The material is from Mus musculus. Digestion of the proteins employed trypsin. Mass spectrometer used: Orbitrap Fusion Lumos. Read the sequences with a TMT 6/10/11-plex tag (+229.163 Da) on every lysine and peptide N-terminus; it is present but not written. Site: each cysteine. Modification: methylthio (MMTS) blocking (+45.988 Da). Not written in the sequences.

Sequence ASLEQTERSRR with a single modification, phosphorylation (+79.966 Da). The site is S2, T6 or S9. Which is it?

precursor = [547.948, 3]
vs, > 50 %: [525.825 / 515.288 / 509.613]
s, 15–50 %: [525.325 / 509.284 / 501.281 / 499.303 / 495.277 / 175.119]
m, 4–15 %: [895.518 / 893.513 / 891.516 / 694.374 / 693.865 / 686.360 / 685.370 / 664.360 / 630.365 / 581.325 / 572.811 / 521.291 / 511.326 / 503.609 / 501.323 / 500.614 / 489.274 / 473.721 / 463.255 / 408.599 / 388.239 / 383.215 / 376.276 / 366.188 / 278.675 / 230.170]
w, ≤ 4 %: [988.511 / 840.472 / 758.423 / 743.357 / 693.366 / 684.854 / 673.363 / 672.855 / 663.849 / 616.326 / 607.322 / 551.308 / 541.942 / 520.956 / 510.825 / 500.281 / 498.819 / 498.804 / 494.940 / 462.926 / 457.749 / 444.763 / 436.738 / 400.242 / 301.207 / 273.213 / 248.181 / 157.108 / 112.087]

Site assignment: S9 (ASLEQTERS[+79.9663]RR). A modification at S9 accounts for b8++ at 572.811 and b7 at 988.511, whereas one at T6 does not. The ion evidence from b3 at 501.323, b8++ at 572.811 and b4 at 630.365 matches a modified S9 and not a modification on S2.

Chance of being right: 99%
Identified fragments: 175.12 -> y1 +R | 301.21 -> b1 +A | 388.24 -> b2 +S | 501.32 -> b3 +L | 630.37 -> b4 +E | 758.42 -> b5 +Q | 988.51 -> b7 +TE | 572.81 -> b8++ +R | 157.11 -> y1-H2O | 400.24 -> y3-H3PO4 | 278.68 -> y4-H3PO4++ | 457.75 -> y7-H3PO4++ | 607.32 -> b9-H3PO4++ | 685.37 -> b10-H3PO4++ | 273.21 -> a1 | 515.29 -> precursor-H3PO4+++ | 541.94 -> precursor-H2O+++ | 112.09 -> imm R-NH3 | 230.17 -> intact tag